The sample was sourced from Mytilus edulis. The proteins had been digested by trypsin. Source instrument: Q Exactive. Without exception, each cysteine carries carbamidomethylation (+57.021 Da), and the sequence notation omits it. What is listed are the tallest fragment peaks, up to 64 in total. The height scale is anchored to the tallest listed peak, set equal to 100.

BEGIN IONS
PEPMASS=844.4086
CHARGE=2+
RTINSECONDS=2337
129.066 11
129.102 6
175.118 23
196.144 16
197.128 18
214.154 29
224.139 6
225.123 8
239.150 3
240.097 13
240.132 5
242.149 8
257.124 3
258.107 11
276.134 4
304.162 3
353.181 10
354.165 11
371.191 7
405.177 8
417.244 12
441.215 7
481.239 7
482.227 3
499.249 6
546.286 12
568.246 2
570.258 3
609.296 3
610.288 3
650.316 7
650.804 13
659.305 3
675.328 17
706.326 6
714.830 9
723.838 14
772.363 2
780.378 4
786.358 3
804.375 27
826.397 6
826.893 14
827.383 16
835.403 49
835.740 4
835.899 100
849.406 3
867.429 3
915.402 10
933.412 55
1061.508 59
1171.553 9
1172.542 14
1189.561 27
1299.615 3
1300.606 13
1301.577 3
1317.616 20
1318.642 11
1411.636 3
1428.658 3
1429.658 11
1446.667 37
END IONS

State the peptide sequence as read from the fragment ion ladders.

The neutral mass is 1686.803 Da for the 2+ precursor at m/z 844.4086.

y ions: C-terminus first, starting mass water plus a proton (19.018):
y1 175.118: +156.100 = R
y2 304.162: +129.044 = E
y3 417.244: +113.082 = L/I
y4 546.286: +129.042 = E
y5 675.328: +129.042 = E
y6 804.375: +129.047 = E
y7 933.412: +129.037 = E
y8 1061.508: +128.096 = K
y9 1189.561: +128.053 = Q
y10 1317.616: +128.055 = Q
y11 1446.667: +129.051 = E
Gap between the last y ion and the whole peptide (MH+): 241.14 = a gap that may be L/I + Q (this step gives no order)

b-ion ladder, read starting at the N-terminus, from a single proton (1.007):
b2 242.149: +241.142 = a gap that may be L/I + Q (this step gives no order)
b3 371.191: +129.042 = E
b4 499.249: +128.058 = Q

Partial sequence: [241.142]EQQKEEEELER. Any L could be I.

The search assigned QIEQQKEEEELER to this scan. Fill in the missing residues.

QI accounts for the 241.142 gap (calc. 241.143).
Total: 1686.806 Da calculated, 1686.803 Da from the precursor.

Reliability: very high
Peak identities: 175.118 (y1) | 304.162 (y2) | 417.244 (y3) | 546.286 (y4) | 675.328 (y5) | 804.375 (y6) | 933.412 (y7) | 1061.508 (y8) | 1189.561 (y9) | 1317.616 (y10) | 1446.667 (y11) | 723.838 (y11 2+) | 780.378 (y12 2+) | 242.149 (b2) | 371.191 (b3) | 499.249 (b4) | 786.358 (y6-H2O) | 915.402 (y7-H2O) | 1171.553 (y9-H2O) | 1172.542 (y9-NH3) | 1299.615 (y10-H2O) | 1300.606 (y10-NH3) | 650.316 (y10-H2O 2+) | 650.804 (y10-NH3 2+) | 1428.658 (y11-H2O) | 714.830 (y11-H2O 2+) | 224.139 (b2-H2O) | 225.123 (b2-NH3) | 353.181 (b3-H2O) | 354.165 (b3-NH3) | 481.239 (b4-H2O) | 482.227 (b4-NH3) | 609.296 (b5-H2O) | 214.154 (a2) | 835.403 (p-H2O 2+) | 835.899 (p-NH3 2+) | 240.097 (internal-EQ-H2O) | 257.124 (internal-QQ) | 258.107 (internal-EQ)